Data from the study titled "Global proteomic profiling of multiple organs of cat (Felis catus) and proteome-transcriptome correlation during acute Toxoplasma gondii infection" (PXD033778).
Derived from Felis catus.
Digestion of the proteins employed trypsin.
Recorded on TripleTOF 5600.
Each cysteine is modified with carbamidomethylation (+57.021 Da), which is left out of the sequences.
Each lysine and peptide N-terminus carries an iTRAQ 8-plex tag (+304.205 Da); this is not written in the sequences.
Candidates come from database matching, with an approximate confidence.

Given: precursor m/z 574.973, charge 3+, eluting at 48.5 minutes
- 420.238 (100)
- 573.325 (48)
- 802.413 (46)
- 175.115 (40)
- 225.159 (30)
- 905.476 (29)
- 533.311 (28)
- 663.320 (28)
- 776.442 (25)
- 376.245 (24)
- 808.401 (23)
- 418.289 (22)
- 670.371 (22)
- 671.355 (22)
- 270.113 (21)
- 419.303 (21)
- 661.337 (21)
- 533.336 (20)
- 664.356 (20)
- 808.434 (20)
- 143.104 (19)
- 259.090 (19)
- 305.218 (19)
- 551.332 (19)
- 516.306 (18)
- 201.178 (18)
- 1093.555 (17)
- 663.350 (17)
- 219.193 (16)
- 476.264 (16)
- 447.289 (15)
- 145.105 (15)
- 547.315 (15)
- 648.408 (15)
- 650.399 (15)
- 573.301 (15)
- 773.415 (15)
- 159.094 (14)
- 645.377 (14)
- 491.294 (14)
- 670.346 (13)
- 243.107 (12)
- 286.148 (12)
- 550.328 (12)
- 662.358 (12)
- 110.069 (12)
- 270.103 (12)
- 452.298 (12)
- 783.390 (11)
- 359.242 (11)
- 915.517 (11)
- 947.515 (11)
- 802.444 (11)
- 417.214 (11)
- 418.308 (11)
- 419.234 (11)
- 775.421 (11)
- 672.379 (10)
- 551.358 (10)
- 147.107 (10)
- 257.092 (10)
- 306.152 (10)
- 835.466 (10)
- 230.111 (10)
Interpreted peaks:
175.12 y1
306.15 y2
419.23 y3
420.24 b1
533.31 b2
661.34 y5
802.41 b5
808.40 y6
915.52 b6
1093.56 y9
What it could be:
* DLPGDLFNQLMR, probability 90%
Formula: C69[13C]7H123N20[15N]O22S; Calculated monoisotopic mass: 1721.9077 Da; Explained intensity: 26%; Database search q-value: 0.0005; Source protein: Trafficking protein particle complex subunit 13 (TRAPPC13, A0ABI7ZJT5); Location: 36-47; Organism: Felis catus; Neutral mass: 1721.897 Da